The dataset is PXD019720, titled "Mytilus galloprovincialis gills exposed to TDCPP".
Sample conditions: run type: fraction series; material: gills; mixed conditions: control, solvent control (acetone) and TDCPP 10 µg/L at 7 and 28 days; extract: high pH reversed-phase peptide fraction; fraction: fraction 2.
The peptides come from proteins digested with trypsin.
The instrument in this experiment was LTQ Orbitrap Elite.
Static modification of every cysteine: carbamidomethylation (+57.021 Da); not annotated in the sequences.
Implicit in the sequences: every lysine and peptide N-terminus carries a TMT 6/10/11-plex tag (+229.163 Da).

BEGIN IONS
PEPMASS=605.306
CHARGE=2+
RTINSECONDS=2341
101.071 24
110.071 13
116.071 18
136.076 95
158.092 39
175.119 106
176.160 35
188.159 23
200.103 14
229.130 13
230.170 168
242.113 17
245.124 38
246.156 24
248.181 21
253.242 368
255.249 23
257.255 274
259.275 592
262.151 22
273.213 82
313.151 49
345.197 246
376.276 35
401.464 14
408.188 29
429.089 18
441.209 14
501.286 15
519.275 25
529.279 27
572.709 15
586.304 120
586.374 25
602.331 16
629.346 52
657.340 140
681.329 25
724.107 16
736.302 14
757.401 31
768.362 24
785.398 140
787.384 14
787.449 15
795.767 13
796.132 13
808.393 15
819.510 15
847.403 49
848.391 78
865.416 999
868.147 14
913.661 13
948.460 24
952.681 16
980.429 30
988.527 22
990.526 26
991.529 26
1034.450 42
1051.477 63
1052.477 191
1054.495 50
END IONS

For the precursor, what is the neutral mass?
With 1.00728 as the proton mass, (m/z − 1.00728) × 2 = 1208.597 Da.

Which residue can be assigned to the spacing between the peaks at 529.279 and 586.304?
Gap of 57.025 observed, consistent with residue mass 57.021 for glycine (G).

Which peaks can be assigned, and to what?
immonium Q 101.071
immonium Y 136.076
y1-NH3 158.092
y1 175.119
int. AQ 200.103
whole tag 230.170
int. PSG 242.113
y2-NH3 245.124
y2 262.151
int. PSGA 313.151
b1 345.197
y3-NH3 408.188
int. PSGAQ 441.209
a3 501.286
b3 529.279
b4 586.304
a5 629.346
b5 657.340
y6 681.329
a6 757.401
y7 768.362
b6 785.398
y8-H2O 847.403
y8-NH3 848.391
y8 865.416
b7 948.460

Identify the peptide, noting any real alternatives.
DPSGAQYSR (0.99)